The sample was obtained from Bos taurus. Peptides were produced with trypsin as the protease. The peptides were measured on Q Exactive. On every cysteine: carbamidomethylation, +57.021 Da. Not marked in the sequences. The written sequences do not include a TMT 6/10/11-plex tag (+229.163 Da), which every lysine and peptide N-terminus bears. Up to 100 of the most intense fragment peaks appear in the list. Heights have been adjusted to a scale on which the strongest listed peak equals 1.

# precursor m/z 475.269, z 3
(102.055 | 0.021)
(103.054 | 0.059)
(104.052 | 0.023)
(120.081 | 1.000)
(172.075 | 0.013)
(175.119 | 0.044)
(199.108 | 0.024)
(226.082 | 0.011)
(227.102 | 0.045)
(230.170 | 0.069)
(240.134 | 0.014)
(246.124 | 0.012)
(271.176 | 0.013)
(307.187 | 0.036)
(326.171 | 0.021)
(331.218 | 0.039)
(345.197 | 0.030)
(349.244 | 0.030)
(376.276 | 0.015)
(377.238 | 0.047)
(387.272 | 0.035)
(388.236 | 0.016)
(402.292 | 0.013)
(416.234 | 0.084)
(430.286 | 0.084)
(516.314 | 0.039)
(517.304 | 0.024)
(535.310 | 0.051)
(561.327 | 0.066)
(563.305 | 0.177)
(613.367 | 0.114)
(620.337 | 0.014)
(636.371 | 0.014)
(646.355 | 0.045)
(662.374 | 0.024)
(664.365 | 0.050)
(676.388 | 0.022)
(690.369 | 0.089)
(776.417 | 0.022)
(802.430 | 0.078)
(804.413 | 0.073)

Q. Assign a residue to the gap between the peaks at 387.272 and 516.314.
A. The separation is 129.042, consistent with glutamate (E) at residue mass 129.043.

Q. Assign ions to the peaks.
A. 102.06 immonium E, 120.08 immonium F, 175.12 y(1), 199.11 PE-CO internal, 227.10 PE internal, 230.17 intact tag, 271.18 y(2)-NH3, 307.19 y(5)^2, 326.17 PEV internal, 349.24 a(1), 377.24 b(1), 387.27 y(3), 516.31 y(4), 613.37 y(5), 636.37 a(3), 646.36 b(3)-H2O, 664.37 b(3)

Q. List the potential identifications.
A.
- FWTFPEVLR [99%]

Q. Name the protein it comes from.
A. Ig mu chain C region (A0A3Q1M032), residues 99 to 107; it is shared, with other genes numbering 1.

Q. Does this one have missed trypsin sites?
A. Count: 0.

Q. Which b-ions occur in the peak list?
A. b1 and b3.